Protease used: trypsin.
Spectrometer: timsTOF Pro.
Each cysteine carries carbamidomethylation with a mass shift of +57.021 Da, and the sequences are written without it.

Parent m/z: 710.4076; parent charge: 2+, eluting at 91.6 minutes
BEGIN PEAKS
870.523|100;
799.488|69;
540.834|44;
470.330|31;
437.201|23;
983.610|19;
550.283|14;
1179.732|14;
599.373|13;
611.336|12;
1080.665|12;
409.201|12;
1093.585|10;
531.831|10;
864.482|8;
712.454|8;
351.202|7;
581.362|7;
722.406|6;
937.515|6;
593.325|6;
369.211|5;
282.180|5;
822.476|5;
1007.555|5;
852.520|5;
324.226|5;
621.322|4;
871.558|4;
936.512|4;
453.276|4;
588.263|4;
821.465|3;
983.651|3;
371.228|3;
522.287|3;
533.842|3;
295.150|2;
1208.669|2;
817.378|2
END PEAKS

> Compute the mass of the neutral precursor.
Subtract 1.00728 from the m/z and multiply the result by 2: 1418.801 Da.

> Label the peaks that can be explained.
870.523 y8; 799.488 y7; 540.834 y10 2+; 470.330 y4; 437.201 b4; 983.610 y9; 550.283 b5; 1179.732 y11; 599.373 y5; 611.336 int PLASLE; 1080.665 y10; 531.831 y10-H2O 2+; 712.454 y6; 581.362 y5-H2O; 593.325 a6; 369.211 int PLAS; 282.180 int PLA; 852.520 y8-H2O; 324.226 int PII; 621.322 b6; 522.287 a5

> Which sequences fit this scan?
[-17.0265]-QEVPLASLEPIIK
How sure: very high, 99%
Competing matches: none close